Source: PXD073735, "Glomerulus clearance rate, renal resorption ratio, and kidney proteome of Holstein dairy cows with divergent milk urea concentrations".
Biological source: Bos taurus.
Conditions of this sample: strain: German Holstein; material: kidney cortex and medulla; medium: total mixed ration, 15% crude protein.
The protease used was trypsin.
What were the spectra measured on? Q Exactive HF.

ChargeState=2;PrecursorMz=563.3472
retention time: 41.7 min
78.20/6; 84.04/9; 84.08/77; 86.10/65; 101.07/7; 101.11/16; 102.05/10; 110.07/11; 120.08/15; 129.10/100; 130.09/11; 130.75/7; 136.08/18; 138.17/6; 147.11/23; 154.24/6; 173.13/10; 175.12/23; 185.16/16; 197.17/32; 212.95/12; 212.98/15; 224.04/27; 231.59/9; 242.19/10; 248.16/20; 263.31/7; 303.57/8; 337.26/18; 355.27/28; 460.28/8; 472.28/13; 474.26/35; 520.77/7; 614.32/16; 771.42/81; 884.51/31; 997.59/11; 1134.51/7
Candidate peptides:
  KLLPSLPETK, high, 99%
Mods: none
Formula: C52H92N12O15
Precursor mass error: -0.6 ppm
Matched intensity: 66%
Observed mass: 1124.680 Da
Fragment assignments: {"147.11": "y1", "248.16": "y2", "474.26": "y4", "771.42": "y7", "884.51": "y8", "997.59": "y9", "242.19": "b2", "355.27": "b3", "129.10": "y1-H2O", "130.09": "y1-NH3", "337.26": "b3-H2O", "101.11": "a1", "84.04": "Imm-E-H2O", "84.08": "Imm-K-NH3", "86.10": "Imm-L/I", "102.05": "Imm-E"}